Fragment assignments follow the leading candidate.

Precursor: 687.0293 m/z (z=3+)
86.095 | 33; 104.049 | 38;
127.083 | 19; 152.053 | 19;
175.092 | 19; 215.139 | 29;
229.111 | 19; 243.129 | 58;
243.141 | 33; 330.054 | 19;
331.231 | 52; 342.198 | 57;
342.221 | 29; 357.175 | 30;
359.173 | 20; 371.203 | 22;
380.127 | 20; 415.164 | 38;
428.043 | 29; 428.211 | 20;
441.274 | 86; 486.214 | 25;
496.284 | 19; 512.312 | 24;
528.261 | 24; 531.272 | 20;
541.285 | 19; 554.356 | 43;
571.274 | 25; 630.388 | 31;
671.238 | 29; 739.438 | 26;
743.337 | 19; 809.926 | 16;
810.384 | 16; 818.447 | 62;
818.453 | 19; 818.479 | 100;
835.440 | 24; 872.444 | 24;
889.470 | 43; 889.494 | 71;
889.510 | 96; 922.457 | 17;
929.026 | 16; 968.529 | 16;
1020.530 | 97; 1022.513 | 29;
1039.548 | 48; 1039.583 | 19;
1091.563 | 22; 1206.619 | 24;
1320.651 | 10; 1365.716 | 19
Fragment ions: 86.095 [Imm-L/I], 215.139 [a2], 243.129 [b2], 331.231 [y3], 342.198 [b3], 441.274 [b4], 554.356 [b5], 630.388 [y6], 739.438 [b7], 818.447 [y8], 872.444 [y9-17], 889.470 [y9], 1020.530 [y10], 1022.513 [b10-17], 1039.548 [b10], 1091.563 [y11], 1320.651 [y13]
Potential peptides: {"IEVVIANNDAMAMGAVEALK": "secure, 99%"}
Modified residues: none
Bonds covered: 11 of 19
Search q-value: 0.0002
Organism: Escherichia coli
Stretches of unproven order: I1-E2, A6-N7, N8-D9, M13-G14, A15-E17, A18-K20

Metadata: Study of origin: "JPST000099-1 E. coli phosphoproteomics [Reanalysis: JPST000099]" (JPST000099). Source organism: Escherichia coli. Conditions of this sample: extract: phosphopeptide enrichment. Digestion protease: trypsin. Spectrometer: TripleTOF 5600.